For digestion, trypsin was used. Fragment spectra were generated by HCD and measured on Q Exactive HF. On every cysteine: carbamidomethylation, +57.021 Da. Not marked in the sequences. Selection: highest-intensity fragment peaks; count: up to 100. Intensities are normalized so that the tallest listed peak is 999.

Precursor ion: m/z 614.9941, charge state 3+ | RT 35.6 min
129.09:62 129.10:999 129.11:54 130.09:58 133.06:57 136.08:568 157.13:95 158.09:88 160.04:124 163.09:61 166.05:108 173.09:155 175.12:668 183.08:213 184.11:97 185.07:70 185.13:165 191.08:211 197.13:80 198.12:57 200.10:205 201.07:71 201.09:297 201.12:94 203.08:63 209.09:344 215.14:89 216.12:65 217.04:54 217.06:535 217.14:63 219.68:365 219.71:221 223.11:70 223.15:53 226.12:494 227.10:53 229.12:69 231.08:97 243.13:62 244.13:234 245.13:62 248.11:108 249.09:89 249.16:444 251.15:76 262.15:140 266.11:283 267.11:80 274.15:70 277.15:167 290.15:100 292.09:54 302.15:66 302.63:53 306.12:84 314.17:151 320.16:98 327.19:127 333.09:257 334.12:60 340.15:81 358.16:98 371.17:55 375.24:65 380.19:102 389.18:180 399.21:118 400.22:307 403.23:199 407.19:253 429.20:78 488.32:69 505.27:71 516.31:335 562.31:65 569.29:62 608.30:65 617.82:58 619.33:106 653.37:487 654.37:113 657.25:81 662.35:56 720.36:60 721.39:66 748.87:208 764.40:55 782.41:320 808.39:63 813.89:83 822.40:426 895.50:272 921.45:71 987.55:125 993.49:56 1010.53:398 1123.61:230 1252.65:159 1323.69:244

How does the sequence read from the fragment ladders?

The precursor at m/z 614.9941 with charge 3+ has a neutral mass of 1841.960 Da.

y fragments, read from the C-terminus, starting with one water and one proton (19.018):
y1 175.12: +156.10 = R
y2 290.15: +115.03 = D
y3 403.23: +113.08 = L/I
y4 516.31: +113.08 = L/I
y5 653.37: +137.06 = H
y6 782.41: +129.04 = E
y7 895.50: +113.09 = L/I
y8 1010.53: +115.03 = D
y9 1123.61: +113.08 = L/I
y10 1252.65: +129.04 = E
y11 1323.69: +71.04 = A
Delta mass, final y ion to intact peptide (MH+): 519.28 = a stretch of undetermined residues

b series read N-terminus first; origin at a proton (1.007):
b2 244.13: +243.12 = a gap that could be D + K, or R + S
b3 407.19: +163.06 = Y
b 720.36: +313.17 = a stretch of undetermined residues

Across the two ladders, b 407.19 to the complement of y 1323.69: 113.10 = L/I

Result: {243.12}YLAELDLEHLLDR, incomplete where a mass is shown. Leu and Ile weigh the same, so both are written L.

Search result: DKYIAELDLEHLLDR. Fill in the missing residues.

- DK: calculated 243.122, observed 243.12
Total: 1841.952 Da calculated, 1841.960 Da from the precursor.

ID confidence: 0.99
Annotated peaks:
- 129.11: immonium R
- 136.08: immonium Y
- 158.09: y1-NH3
- 175.12: y1
- 226.12: b2-H2O
- 227.10: b2-NH3
- 244.13: b2
- 290.15: y2
- 314.17: int IAE
- 327.19: y5²⁺
- 340.15: int ELD-H2O
- 358.16: int ELD
- 380.19: int LEH
- 389.18: b3-H2O
- 403.23: y3
- 407.19: b3
- 429.20: int AELD
- 516.31: y4
- 562.31: y9²⁺
- 617.82: y10-H2O²⁺
- 653.37: y5
- 662.35: y11²⁺
- 720.36: b6
- 764.40: y6-H2O
- 782.41: y6
- 895.50: y7
- 993.49: y8-NH3
- 1010.53: y8
- 1123.61: y9
- 1252.65: y10
- 1323.69: y11